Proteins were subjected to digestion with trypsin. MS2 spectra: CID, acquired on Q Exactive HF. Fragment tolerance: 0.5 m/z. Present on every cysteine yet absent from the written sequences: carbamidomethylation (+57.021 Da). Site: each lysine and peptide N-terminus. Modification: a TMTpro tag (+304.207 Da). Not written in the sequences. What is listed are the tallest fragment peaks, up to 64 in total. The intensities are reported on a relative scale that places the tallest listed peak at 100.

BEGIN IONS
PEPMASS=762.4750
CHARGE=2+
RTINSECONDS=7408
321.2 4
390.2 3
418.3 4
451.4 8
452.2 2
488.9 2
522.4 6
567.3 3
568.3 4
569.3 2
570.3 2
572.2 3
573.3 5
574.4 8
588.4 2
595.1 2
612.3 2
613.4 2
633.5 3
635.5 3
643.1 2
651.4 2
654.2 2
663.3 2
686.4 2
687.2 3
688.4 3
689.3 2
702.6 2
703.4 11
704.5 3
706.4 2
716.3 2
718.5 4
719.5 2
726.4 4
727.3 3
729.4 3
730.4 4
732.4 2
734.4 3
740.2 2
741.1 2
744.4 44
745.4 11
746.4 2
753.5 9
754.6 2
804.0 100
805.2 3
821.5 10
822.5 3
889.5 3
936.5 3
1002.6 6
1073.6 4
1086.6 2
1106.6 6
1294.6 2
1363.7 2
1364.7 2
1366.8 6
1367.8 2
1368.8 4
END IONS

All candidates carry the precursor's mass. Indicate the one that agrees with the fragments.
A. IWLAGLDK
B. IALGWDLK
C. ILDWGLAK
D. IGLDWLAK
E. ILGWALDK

The peptide is IGLDWLAK (D).

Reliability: confident, 99%
Ion assignments: y1 at 451.4; y2 at 522.4; y3 at 635.5; y4 at 821.5; y5 at 936.5; y7 at 1106.6; b1 at 418.3; b3 at 588.4; b4 at 703.4; b5 at 889.5; b6 at 1002.6; b7 at 1073.6; a1 at 390.2; precursor-18(2+) at 753.5; y1 isotope at 452.2; b4 isotope at 704.5; y4 isotope at 822.5